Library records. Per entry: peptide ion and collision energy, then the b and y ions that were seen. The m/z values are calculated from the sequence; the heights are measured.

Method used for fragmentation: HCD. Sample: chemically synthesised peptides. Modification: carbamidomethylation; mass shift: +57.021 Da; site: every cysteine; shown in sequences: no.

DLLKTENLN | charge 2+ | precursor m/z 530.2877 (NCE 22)
927.515 → 0.50 [b8]
831.457 → 0.40 [y7]
814.430 → 0.50 [b7]
718.373 → 0.25 [y6]
700.388 → 0.07 [b6]
590.278 → 0.05 [y5]
571.345 → 0.02 [b5]
489.230 → 0.01 [y4]
472.774 → 0.01 [y8^2+]
470.297 → 0.03 [b4]
464.261 → 0.07 [b8^2+]
416.232 → 0.04 [y7^2+]
407.719 → 0.10 [b7^2+]
360.188 → 0.04 [y3]
342.202 → 0.14 [b3]
246.145 → 0.15 [y2]
229.118 → 0.54 [b2]
133.061 → 1.00 [y1]

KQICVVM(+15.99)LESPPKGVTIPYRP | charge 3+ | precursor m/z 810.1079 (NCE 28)
1311.742 → 0.10 [y12]
1224.710 → 0.16 [y11]
1204.606 → 0.16 [b10]
1150.611 → 0.16 [y20^2+]
1127.657 → 0.26 [y10]
1117.574 → 0.14 [b9]
1086.581 → 0.43 [y19^2+]
1030.039 → 0.38 [y18^2+]
950.024 → 0.16 [y17^2+]
902.509 → 0.29 [y8]
900.490 → 0.22 [y16^2+]
875.448 → 0.09 [b7]
850.956 → 0.14 [y15^2+]
777.438 → 0.10 [y14^2+]
746.420 → 0.20 [y6]
728.412 → 0.12 [b6]
656.375 → 0.53 [y12^2+]
612.859 → 1.00 [y11^2+]
564.332 → 0.11 [y10^2+]
532.288 → 0.33 [y4]
370.245 → 0.20 [b3]
364.710 → 0.07 [b6^2+]
257.161 → 0.12 [b2]
116.071 → 0.11 [y1]

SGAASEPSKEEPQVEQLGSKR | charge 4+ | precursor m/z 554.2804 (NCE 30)
964.490 → 0.08 [y17^2+]
916.521 → 0.07 [y8]
856.452 → 0.45 [y15^2+]
817.453 → 0.19 [y7]
807.926 → 0.12 [y14^2+]
709.694 → 0.24 [y20^3+]
700.362 → 0.09 [y12^2+]
690.687 → 0.46 [y19^3+]
688.410 → 0.16 [y6]
687.294 → 0.04 [b8]
667.008 → 0.63 [y18^3+]
649.797 → 0.04 [b13^2+]
643.329 → 0.44 [y17^3+]
571.304 → 1.00 [y15^3+]
560.352 → 0.14 [y5]
537.241 → 0.04 [b11^2+]
503.210 → 0.05 [b6]
458.764 → 0.06 [y8^2+]
447.267 → 0.27 [y4]
409.230 → 0.09 [y7^2+]
381.216 → 0.04 [y10^3+]
344.709 → 0.06 [y6^2+]
287.135 → 0.10 [b4]
216.098 → 0.42 [b3]
175.119 → 0.10 [y1]
145.061 → 0.41 [b2]

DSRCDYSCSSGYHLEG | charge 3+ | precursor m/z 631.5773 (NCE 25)
1096.436 → 0.15 [y10]
1044.351 → 0.10 [b8]
1009.404 → 0.32 [y9]
884.320 → 0.54 [b7]
849.374 → 1.00 [y8]
797.288 → 0.60 [b6]
788.283 → 0.13 [b13^2+]
762.342 → 0.63 [y7]
675.310 → 0.44 [y6]
634.225 → 0.45 [b5]
618.288 → 0.08 [y5]
566.195 → 0.09 [b9^2+]
548.722 → 0.12 [y10^2+]
522.679 → 0.22 [b8^2+]
519.198 → 0.06 [b4]
505.206 → 0.33 [y9^2+]
455.225 → 0.13 [y4]
442.664 → 0.53 [b7^2+]
425.190 → 0.09 [y8^2+]
399.148 → 0.22 [b6^2+]
381.674 → 0.12 [y7^2+]
359.167 → 0.05 [b3]
317.616 → 0.06 [b5^2+]

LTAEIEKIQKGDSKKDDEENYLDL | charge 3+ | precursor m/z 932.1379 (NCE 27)
1341.161 → 0.16 [y23^2+]
1332.156 → 0.18 [b23^2+]
1326.726 → 0.15 [b12]
1290.637 → 0.28 [y22^2+]
1274.642 → 0.38 [b22^2+]
1255.119 → 0.09 [y21^2+]
1218.100 → 1.00 [b21^2+]
1190.598 → 0.26 [y20^2+]
1136.569 → 0.54 [b20^2+]
1134.056 → 0.13 [y19^2+]
1079.547 → 0.32 [b19^2+]
1069.534 → 0.15 [y18^2+]
1015.026 → 0.09 [b18^2+]
950.505 → 0.15 [b17^2+]
898.524 → 0.19 [b8]
892.991 → 0.12 [b16^2+]
771.430 → 0.07 [b14^2+]
663.867 → 0.12 [b12^2+]
415.219 → 0.36 [b4]
360.213 → 0.19 [y3]
247.129 → 0.46 [y2]
215.139 → 0.50 [b2]
132.102 → 0.11 [y1]